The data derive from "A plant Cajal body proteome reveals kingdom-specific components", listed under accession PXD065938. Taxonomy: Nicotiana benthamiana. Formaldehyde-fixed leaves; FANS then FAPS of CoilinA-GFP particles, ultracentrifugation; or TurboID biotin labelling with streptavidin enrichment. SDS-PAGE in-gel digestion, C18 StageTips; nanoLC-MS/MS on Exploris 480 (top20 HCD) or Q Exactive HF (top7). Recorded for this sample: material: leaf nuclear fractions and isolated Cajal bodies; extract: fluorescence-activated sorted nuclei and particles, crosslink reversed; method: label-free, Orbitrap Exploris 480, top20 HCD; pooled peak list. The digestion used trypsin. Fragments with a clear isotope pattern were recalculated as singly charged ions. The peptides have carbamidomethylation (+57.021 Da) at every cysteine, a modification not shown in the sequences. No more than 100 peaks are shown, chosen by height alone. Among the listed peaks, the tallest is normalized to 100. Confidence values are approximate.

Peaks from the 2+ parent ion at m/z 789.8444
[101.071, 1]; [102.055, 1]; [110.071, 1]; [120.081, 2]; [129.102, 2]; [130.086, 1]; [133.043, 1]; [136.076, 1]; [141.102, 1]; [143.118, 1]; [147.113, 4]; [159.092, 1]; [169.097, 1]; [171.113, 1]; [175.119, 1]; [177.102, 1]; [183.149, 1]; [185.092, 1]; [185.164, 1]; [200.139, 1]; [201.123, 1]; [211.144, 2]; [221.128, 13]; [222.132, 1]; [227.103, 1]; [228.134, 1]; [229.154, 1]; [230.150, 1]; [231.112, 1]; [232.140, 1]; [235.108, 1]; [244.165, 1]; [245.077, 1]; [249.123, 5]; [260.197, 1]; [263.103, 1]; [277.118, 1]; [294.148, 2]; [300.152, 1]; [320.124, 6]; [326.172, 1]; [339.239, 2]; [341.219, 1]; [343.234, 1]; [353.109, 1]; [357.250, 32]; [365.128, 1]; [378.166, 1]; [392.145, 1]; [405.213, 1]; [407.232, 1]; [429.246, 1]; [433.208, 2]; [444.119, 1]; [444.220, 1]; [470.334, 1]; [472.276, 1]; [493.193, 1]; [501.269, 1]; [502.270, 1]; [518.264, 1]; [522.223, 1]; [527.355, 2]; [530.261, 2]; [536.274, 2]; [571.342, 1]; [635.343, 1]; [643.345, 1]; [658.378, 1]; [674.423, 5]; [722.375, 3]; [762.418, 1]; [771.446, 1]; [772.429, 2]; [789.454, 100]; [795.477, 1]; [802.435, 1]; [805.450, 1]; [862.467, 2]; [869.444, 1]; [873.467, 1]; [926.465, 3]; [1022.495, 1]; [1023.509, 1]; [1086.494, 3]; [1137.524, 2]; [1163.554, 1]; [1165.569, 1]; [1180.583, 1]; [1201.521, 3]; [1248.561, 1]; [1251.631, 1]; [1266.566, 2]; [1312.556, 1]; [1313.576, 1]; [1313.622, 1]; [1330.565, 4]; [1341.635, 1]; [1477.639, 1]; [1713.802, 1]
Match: TFEDCGFSVELM[Oxidation]K [0.99]
PTMs: oxidation on M12 | Formula: C68H103N15O24S2 | Precursor error: +0.0 ppm | Intensity explained: 27% | Bonds covered: 12 of 12 | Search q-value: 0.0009 | From protein: RNA helicase (LOC104211157, A0A1U7V0G0) | Residues: 233-245 | Measured neutral mass: 1577.674 Da | Order not shown by the fragments: none
Peak annotations:
a2	221.128
b2	249.123
y11	1330.565
y1	147.113
y10	1201.521
y6	722.375
y9	1086.494
y8	926.465
y11-CH4SO	1266.566
y4	536.274
Imm-F	120.081
y1-H2O	129.102
y10-CH4SO	1137.524
y8-CH4SO	862.467
y2	294.148
y3	407.232
y6-CH4SO	658.378
y7	869.444
y5	635.343
y1-NH3	130.086
b3	378.166
y9-CH4SO	1022.495
a2 13C	222.132
y11-H2O	1312.556
y4-CH4SO	472.276
y2-NH3	277.118
Imm-C(cam)	133.043
b4	493.193
y3-CH4SO	343.234
Imm-E	102.055
internal FED	392.145
y5-CH4SO	571.342
y4-H2O	518.264
y2-CH4SO	230.150
y7-CH4SO	805.450
b2-H2O	231.112
y12	1477.639
internal CGF	365.128